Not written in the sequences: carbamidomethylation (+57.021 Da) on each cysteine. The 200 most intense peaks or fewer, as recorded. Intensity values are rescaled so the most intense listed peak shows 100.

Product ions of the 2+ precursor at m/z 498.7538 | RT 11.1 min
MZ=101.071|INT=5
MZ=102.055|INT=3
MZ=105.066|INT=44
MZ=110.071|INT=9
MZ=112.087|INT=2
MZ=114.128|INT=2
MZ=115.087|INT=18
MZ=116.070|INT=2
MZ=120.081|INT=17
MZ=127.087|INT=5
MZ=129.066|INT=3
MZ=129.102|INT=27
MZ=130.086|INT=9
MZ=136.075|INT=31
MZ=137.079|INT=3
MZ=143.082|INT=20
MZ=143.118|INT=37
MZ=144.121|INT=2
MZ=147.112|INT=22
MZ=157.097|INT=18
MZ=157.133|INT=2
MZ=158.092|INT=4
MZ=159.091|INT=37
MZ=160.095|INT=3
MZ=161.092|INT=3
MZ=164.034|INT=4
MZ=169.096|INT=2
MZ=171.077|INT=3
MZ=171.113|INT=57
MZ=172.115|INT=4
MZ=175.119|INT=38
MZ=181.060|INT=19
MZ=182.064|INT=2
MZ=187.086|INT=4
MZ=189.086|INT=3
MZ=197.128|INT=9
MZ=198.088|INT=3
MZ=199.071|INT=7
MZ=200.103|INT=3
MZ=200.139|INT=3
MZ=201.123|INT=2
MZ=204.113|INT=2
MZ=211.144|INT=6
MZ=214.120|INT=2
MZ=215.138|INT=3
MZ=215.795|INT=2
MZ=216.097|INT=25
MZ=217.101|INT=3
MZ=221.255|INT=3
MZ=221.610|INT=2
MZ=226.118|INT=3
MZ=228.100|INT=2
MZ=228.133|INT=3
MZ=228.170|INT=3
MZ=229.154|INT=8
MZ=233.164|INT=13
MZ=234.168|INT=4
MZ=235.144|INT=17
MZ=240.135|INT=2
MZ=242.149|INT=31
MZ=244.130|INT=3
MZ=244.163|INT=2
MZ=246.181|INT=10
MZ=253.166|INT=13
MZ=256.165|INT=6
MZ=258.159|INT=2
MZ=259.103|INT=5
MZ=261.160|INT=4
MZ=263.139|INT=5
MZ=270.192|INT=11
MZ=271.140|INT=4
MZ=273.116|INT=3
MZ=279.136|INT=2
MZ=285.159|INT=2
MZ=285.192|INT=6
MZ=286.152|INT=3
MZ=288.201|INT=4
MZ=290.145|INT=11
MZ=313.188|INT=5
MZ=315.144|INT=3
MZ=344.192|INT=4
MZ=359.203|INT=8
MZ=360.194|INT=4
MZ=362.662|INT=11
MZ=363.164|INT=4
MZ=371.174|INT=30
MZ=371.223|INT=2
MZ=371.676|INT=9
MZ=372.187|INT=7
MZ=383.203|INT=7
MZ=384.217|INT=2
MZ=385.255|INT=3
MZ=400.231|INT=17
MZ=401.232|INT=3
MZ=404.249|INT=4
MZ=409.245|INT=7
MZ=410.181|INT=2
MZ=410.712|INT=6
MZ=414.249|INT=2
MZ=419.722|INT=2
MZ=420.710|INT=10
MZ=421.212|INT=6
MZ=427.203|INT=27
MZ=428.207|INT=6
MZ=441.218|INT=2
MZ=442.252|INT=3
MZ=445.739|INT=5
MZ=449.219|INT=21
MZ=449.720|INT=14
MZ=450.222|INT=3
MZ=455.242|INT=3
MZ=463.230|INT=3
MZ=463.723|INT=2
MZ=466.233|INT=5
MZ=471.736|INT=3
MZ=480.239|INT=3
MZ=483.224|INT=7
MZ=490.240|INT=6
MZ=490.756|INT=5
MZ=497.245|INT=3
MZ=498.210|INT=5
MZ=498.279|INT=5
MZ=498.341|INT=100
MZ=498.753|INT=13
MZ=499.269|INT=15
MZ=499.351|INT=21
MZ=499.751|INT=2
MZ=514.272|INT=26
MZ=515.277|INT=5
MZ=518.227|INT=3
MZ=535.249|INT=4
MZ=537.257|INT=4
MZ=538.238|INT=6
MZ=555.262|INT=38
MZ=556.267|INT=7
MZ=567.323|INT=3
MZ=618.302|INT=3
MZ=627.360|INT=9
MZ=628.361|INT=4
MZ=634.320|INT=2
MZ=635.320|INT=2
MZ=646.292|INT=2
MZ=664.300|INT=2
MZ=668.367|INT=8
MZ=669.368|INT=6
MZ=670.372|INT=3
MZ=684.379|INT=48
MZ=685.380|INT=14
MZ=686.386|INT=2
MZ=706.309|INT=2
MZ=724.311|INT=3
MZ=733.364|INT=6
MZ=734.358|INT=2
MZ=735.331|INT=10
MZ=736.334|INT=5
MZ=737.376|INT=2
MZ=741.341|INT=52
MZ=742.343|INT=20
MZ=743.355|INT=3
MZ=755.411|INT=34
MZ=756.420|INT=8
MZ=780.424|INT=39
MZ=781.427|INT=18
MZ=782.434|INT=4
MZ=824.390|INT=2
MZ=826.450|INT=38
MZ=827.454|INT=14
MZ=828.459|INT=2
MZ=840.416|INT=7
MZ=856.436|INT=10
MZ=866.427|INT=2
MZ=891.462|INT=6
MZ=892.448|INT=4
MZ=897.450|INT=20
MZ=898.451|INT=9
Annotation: 175.119 = y1+, 290.145 = y2+, 427.203 = y3+, 555.262 = y4+, 741.341 = y5+, 371.174 = y5++, 840.416 = y6+, 420.710 = y6++, 449.219 = y7++, 157.097 = b2+, 256.165 = b3+, 158.092 = y1-NH3+, 273.116 = y2-NH3+, 410.181 = y3-NH3+, 537.257 = y4-H2O+, 538.238 = y4-NH3+, 724.311 = y5-NH3+, 362.662 = y5-NH3++, 129.102 = a2+, 228.170 = a3+, 490.240 = precursor-NH3++, 498.753 = precursor++, 101.071 = immonium Q, 110.071 = immonium H, 112.087 = immonium R-NH3, 159.091 = immonium W, 160.095 = immonium W iso1, 363.164 = y5-NH3++ iso1, 371.676 = y5++ iso1, 421.212 = y6++ iso1, 428.207 = y3+ iso1, 449.720 = y7++ iso1, 450.222 = y7++ iso2, 556.267 = y4+ iso1, 742.343 = y5+ iso1
Match: VGVWQHDR
P(correct): 0.99
Not ruled out: nothing close
Modifications: none
Formula: C44H65N15O12
Calculated monoisotopic mass: 995.4937 Da
Precursor mass error: -0.7 ppm
Bonds covered: 7 of 7
Termini: one end was not made by the enzyme

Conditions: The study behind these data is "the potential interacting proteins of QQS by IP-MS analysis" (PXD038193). Origin (species): Arabidopsis thaliana. Sample conditions: material: anthers; time: flower stage 12-15; genotype: QQS overexpression (35S:QQS-Flag); extract: anti-FLAG immunoprecipitation. The proteins were cleaved with trypsin. Which instrument and fragmentation? LTQ and HCD.